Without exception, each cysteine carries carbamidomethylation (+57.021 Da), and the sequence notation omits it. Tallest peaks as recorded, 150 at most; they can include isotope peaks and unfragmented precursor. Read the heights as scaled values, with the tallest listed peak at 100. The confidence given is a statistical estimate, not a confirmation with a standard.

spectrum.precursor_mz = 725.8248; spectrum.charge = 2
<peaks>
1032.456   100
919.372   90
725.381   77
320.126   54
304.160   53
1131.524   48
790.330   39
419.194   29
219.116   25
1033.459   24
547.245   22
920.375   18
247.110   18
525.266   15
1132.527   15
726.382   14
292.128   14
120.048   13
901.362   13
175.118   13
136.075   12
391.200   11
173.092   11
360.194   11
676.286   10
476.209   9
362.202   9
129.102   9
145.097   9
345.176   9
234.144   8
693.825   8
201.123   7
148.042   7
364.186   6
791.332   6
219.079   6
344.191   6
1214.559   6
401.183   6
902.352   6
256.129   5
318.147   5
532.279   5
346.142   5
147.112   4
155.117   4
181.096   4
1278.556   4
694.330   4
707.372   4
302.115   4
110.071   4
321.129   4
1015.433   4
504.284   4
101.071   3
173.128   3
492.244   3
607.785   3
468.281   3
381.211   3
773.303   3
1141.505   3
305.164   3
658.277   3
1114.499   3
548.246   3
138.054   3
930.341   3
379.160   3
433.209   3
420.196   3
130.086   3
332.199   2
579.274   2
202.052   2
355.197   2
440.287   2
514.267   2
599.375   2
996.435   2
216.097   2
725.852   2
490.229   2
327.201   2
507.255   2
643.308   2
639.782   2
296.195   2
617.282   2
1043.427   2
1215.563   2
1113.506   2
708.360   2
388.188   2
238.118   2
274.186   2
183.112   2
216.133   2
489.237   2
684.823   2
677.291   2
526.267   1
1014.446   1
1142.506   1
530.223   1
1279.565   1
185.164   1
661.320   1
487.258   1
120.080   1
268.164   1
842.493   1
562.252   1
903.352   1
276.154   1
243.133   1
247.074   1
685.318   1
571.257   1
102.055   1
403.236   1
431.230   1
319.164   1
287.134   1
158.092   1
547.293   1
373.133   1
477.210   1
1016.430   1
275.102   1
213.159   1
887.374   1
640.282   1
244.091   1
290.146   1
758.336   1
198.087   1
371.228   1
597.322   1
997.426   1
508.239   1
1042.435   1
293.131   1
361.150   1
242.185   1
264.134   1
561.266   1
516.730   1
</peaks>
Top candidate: TAM[+15.9949]VIENEAGDER, 99%
Modified residues: oxidation on M3
Molecular formula: C57H95N17O25S
Explained intensity: 71%
Bond coverage: 11 of 12
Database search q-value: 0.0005
Residues whose order the peaks leave open: T1-A2
Interpreted peaks:
- y1, 175.118
- y2, 304.160
- y4, 476.209
- y5, 547.245
- y6, 676.286
- y7, 790.330
- y8, 919.372
- y9 2+, 516.730
- y10, 1131.524
- y11, 1278.556
- y11 2+, 639.782
- b2, 173.092
- b3, 320.126
- b4, 419.194
- b5, 532.279
- b6, 661.320
- b10, 1032.456
- y1-NH3, 158.092
- y2-NH3, 287.134
- y5-NH3, 530.223
- y6-H2O, 658.277
- y7-NH3, 773.303
- y8-H2O, 901.362
- y8-NH3, 902.352
- y10-H2O, 1113.506
- y10-NH3, 1114.499
- y11-CH4SO, 1214.559
- y11-CH4SO 2+, 607.785
- b3-CH4SO, 256.129
- b3-H2O, 302.115
- b4-CH4SO, 355.197
- b4-H2O, 401.183
- b5-CH4SO, 468.281
- b5-H2O, 514.267
- b6-CH4SO, 597.322
- b6-H2O, 643.308
- b7-NH3, 758.336
- b8-NH3, 887.374
- b10-H2O, 1014.446
- b10-NH3, 1015.433
- a2, 145.097
- a3, 292.128
- a4, 391.200
- a5, 504.284
- precursor-CH4SO 2+, 693.825
- int VI-CO, 185.164
- int VI, 213.159
- int EN-CO, 216.097
- int AM[+15.9949], 219.079
- int M[+15.9949]V-CO, 219.116
- int IE, 243.133
- int EN, 244.091
- int M[+15.9949]V, 247.110
- int AM[+15.9949]V, 318.147
- int M[+15.9949]VI, 360.194
- int ENE, 373.133
- int AM[+15.9949]VI, 431.230
- int M[+15.9949]VIE, 489.237
- imm. E, 102.055
- a3 M+1, 293.131
- y2 M+1, 305.164
- b3 M+1, 321.129
- b4 M+1, 420.196
- y4 M+1, 477.210
- y5 M+1, 548.246
- y11 2+ M+1, 640.282
- y6 M+1, 677.291
- precursor-CH4SO 2+ M+1, 694.330
- y7 M+1, 791.332
- y8-NH3 M+1, 903.352
- y8 M+1, 920.375
- b10-NH3 M+1, 1016.430
- b10 M+1, 1033.459
- y10 M+1, 1132.527
- y11-CH4SO M+1, 1215.563
- y11 M+1, 1279.565

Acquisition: The digesting enzyme was trypsin. The spectra were recorded on Q Exactive HF-X.